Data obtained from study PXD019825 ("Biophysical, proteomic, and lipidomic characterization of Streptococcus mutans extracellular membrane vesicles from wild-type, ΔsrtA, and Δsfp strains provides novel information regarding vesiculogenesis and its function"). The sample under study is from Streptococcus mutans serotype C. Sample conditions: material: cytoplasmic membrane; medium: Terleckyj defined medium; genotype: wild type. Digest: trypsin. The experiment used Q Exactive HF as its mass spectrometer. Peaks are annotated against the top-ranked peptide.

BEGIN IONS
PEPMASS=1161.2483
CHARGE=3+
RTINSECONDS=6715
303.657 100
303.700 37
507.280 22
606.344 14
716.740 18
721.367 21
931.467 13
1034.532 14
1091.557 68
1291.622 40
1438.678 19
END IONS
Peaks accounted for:
  507.280 y5+
  606.344 y6+
  721.367 y7+
  1034.532 y10+
  1091.557 y11+
  1291.622 y13+
  1438.678 y14+
Likeliest peptide: EFKNIEGLEVGQEITVEQFEAGDVVDVTGTTK
Match confidence: 60%
Measured neutral mass: 3480.723 Da